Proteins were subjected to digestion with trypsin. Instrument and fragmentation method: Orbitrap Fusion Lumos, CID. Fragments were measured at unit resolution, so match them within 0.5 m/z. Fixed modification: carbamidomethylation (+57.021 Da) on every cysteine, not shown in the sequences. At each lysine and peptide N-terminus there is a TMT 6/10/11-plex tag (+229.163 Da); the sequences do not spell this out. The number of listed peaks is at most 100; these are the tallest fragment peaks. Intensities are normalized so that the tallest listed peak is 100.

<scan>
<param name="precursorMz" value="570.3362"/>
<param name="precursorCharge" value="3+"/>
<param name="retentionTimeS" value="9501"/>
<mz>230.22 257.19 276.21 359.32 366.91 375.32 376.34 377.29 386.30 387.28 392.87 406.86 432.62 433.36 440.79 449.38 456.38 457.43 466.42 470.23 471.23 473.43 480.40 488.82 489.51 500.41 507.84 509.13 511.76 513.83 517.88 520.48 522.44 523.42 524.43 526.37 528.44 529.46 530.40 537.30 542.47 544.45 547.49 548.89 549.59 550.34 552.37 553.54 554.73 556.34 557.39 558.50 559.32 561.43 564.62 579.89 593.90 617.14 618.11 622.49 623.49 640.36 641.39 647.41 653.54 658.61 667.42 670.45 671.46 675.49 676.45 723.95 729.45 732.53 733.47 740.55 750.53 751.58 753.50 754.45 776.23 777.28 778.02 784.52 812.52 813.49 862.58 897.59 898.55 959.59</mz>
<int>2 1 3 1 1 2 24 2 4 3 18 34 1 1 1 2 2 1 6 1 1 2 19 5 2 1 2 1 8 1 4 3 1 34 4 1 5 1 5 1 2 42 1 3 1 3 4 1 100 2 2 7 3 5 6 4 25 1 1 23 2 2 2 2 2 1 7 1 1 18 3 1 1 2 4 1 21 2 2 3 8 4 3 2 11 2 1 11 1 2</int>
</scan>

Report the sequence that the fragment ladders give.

The precursor m/z of 570.3362 at charge 3+ translates to a neutral mass of 1707.987 Da.

y ladder as read from the C-terminus, with water plus a proton (19.018) as the base:
y1 376.34: +357.32 = K(+229.16)
y2 523.42: +147.08 = F
y3 622.49: +99.07 = V
y4 750.53: +128.04 = Q
y5 897.59: +147.06 = F
Gap between the last y ion and the whole peptide (MH+): 811.40 = unidentified residues

b ions read from the N-terminal end; the starting point is a proton (1.007):
b 528.44: +527.43 = unidentified residues
b 675.49: +147.05 = F
b 812.52: +137.03 = H

These singly charged ions give only part of the sequence: [gap 527.43]FHFQVFK.

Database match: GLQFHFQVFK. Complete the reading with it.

(tmt)-GLQ accounts for the 527.43 gap (calc. 527.327).
Its calculated mass is 1707.987 Da, and the precursor gives 1707.987.

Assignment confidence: almost certain, 99%
Identified fragments:
544.45 → b7^2
523.42 → y2
406.86 → b5^2
593.90 → b8^2
376.34 → y1
622.49 → y3
750.53 → y4
480.40 → b6^2
675.49 → b4
897.59 → y5
812.52 → b5
667.42 → b9^2
528.44 → b3
733.47 → y4-17
524.43 → y2 isotope
517.88 → y6^2
676.45 → b4 isotope
623.49 → y3 isotope
732.53 → y4-18
377.29 → y1 isotope
751.58 → y4 isotope
813.49 → b5 isotope
898.55 → y5 isotope
529.46 → b3 isotope